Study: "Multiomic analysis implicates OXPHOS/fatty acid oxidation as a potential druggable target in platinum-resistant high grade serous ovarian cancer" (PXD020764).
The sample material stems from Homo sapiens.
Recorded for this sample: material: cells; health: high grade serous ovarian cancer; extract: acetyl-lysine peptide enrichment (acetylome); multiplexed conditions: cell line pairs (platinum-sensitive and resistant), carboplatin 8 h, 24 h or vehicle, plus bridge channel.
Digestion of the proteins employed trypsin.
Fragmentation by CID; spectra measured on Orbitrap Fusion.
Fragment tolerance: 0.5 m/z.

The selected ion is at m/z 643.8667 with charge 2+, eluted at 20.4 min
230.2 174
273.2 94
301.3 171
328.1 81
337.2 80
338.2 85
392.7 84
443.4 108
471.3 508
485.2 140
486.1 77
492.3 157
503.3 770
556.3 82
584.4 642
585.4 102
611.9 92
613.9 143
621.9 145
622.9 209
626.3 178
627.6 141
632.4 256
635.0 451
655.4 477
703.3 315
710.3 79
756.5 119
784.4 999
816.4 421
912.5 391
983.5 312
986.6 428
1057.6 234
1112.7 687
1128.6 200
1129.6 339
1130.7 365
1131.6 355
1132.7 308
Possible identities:
#1 (+229.16)-AK(+42.01)LAEQAER: very strong
Elemental formula: C52[13C]4H96N15[15N]O18 | Monoisotopic mass: 1285.7193 Da | Precursor error: -0.4 ppm | Matched intensity: 69% | Cleavages seen: 8 of 8 | Neutral mass: 1285.719 Da | Order not fixed by the main ion series: none
Labelled peaks:
  503.3 y4
  632.4 y5
  703.3 y6
  816.4 y7
  986.6 y8
  301.3 b1
  471.3 b2
  584.4 b3
  655.4 b4
  784.4 b5
  392.7 b5^2
  912.5 b6
  983.5 b7
  492.3 b7^2
  1112.7 b8
  273.2 a1
  443.4 a2
  556.3 a3
  756.5 a5
  635.0 prec-H2O^2
  585.4 b3 isotope